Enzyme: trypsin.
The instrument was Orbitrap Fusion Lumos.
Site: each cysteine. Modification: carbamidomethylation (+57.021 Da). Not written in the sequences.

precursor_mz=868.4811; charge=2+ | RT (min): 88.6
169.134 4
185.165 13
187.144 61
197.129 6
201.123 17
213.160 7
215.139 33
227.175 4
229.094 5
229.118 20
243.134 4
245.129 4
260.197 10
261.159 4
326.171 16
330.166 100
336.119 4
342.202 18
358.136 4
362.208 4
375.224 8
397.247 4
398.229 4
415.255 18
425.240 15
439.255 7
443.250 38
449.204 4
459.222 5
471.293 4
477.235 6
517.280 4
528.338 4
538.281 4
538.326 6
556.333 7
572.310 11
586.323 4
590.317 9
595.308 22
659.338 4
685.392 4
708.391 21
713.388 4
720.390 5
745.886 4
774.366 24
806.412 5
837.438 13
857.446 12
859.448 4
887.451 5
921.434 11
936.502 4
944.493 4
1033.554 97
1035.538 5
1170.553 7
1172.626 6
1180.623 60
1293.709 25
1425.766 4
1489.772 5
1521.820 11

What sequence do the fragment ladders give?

The 2+ precursor ion, m/z 868.4811, has neutral mass 1734.948 Da.

From a start of water plus a proton (19.018), the y ions read from the C-terminal end:
y2 260.197: +241.179 = possibly K + L/I (order not shown)
y3 375.224: +115.027 = D
y5 595.308: +220.084 = possibly G + Y (order not shown)
y6 708.391: +113.083 = L/I
y7 837.438: +129.047 = E
y8 936.502: +99.064 = V
y9 1033.554: +97.052 = P
y10 1180.623: +147.069 = F
y11 1293.709: +113.086 = L/I
y13 1521.820: +228.111 = possibly D + L/I, or E + V, or M + P (order not shown)
Remainder from the last y ion to MH+: 214.13 = possibly L/I + T (order not shown)

b series (read from the N-terminus; start 1.007, a proton):
b2 215.139: +214.132 = possibly L/I + T (order not shown)
b3 330.166: +115.027 = D
b4 443.250: +113.084 = L/I
b5 556.333: +113.083 = L/I

Combined: <gap 214.132>DLLFPVEL<gap 220.084>D<gap 241.179>. These steps give only the mass of each gap. L = Leu or Ile.

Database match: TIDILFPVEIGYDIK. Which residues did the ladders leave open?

Gap 214.132 -> TI (214.132)
Gap 220.084 -> GY (220.085)
Gap 241.179 -> IK (241.179)
Total: 1734.944 Da calculated, 1734.948 Da from the precursor.

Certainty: confident, 99%
Marked peaks: 187.14 is a2, 197.13 is b2-H2O, 201.12 is internal ID-CO, 215.14 is b2, 227.18 is internal IL, 229.12 is internal ID, 243.13 is internal EI, 245.13 is internal FP, 260.20 is y2, 261.16 is internal LF, 326.17 is internal PVE, 330.17 is b3, 336.12 is internal GYD, 342.20 is internal IDI, 375.22 is y3, 415.26 is a4, 425.24 is b4-H2O, 439.26 is internal PVEI, 443.25 is b4, 449.20 is internal IGYD, 471.29 is internal ILFP, 517.28 is y9++, 528.34 is a5, 538.33 is b5-H2O, 556.33 is b5, 595.31 is y5, 659.34 is internal PVEIGY, 685.39 is b6-H2O, 708.39 is y6, 837.44 is y7, 936.50 is y8, 1033.55 is y9, 1180.62 is y10, 1293.71 is y11, 1521.82 is y13
Likely also present: VINNEFGIVEGLM[Oxidation]TTIHATTATQK (3+, m/z 868.78): 213.16 is b2, 720.39 is y7, 857.45 is y8, 1172.63 is y11, 1489.77 is y14